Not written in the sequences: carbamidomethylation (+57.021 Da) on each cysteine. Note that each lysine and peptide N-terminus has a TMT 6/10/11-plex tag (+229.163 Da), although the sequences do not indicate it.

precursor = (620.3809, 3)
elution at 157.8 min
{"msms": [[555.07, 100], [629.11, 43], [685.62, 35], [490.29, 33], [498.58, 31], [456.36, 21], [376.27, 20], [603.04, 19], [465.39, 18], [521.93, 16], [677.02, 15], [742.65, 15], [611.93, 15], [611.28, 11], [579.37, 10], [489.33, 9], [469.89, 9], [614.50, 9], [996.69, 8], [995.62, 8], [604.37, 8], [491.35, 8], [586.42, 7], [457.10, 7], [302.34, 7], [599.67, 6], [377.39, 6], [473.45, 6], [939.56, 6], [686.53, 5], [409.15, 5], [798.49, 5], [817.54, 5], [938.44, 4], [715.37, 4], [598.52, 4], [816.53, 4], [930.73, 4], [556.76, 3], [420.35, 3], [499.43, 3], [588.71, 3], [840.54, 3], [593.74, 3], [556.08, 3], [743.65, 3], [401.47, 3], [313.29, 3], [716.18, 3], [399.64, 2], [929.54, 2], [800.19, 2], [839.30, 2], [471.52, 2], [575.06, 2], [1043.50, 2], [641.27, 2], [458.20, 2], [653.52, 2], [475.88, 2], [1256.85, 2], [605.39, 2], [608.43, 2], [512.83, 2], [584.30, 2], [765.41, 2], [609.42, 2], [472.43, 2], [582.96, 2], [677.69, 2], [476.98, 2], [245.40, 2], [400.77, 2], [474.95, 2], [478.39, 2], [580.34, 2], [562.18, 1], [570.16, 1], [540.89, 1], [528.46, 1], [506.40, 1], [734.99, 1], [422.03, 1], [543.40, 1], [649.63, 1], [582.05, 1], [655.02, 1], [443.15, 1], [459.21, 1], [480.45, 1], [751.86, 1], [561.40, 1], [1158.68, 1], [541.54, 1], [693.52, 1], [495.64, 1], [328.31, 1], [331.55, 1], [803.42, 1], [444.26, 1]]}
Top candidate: ATLEATILDVLNK (confidence 0.99)
Elemental formula: C78[13C]8H149N17[15N]2O25
Precursor mass error: +1.5 ppm
Share of listed intensity explained: 41%
Bonds covered: 8 of 12
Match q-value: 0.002
Species: Paratrimastix pyriformis
Residues the ladder does not order: A1-A5
Assigned peaks: 629.11 b(10)(2+), 685.62 b(11)(2+), 490.29 y(2), 456.36 b(7)-H2O(2+), 376.27 y(1), 465.39 b(7)(2+), 521.93 b(8)(2+), 742.65 b(12)(2+), 579.37 b(9)(2+), 614.50 precursor-H2O(3+), 491.35 y(2) 13C, 586.42 y(3)-NH3, 302.34 y(3)(2+), 377.39 y(1) 13C, 798.49 b(6)-H2O, 817.54 y(5), 715.37 b(5), 816.53 b(6), 930.73 y(6), 929.54 b(7), 1043.50 y(7)

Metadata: The biological source of the sample is Paratrimastix pyriformis. Enzymatic digestion was performed using trypsin. For these measurements the instrument was Orbitrap Fusion and fragmentation was done by CID. MS2 resolution: low (0.5 m/z tolerance).